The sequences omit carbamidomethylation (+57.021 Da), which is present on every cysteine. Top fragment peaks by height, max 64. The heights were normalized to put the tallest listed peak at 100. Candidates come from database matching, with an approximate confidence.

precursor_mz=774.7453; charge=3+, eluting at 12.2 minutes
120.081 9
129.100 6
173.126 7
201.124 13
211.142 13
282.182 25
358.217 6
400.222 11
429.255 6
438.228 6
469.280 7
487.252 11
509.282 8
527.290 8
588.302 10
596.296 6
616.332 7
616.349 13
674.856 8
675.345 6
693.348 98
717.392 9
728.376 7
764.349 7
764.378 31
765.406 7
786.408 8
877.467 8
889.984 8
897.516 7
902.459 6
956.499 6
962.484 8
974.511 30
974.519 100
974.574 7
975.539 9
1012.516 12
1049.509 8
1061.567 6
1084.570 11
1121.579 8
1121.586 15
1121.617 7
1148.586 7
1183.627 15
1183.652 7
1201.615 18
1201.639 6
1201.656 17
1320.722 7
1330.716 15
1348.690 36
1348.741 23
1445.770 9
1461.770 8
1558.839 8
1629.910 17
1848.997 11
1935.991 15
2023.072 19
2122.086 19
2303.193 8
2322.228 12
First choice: VTVSSASTKGPSVFPLAPSSKSTS
ID confidence: 90%
PTMs: none
Molecular formula: C101H168N26O36
Theoretical neutral mass: 2321.2115 Da
Error: +1.1 ppm
Share of listed intensity explained: 65%
Cleavages seen: 11 of 23
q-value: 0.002
Identified fragments: 120.08 imm F, 173.13 a2, 201.12 b2, 282.18 b3-H2O, 400.22 internal-PSSK, 487.25 internal-PSSKS, 527.29 b6-H2O, 588.30 internal-PSSKST, 596.30 y6, 674.86 b14 2+, 693.35 y7, 764.38 y8, 877.47 y9, 956.50 y10-H2O, 974.52 y10, 1061.57 y22 2+, 1084.57 b12-H2O, 1121.59 y11, 1183.63 b13-H2O, 1201.64 b13, 1320.72 a14, 1330.72 b14-H2O, 1348.69 b14, 1445.77 b15, 1461.77 y15, 1558.84 b16, 1629.91 b17, 1849.00 y19, 1935.99 y20, 2023.07 y21, 2122.09 y22, 2322.23 p

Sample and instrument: The analysed material came from Homo sapiens. The sample: material: citrate plasma; extract: peptides (anion exchange enrichment, C18 SPE); clinical group: SARS-CoV-2 negative control. These peptides were analyzed without prior protease digestion. The instrument used was Q Exactive Plus.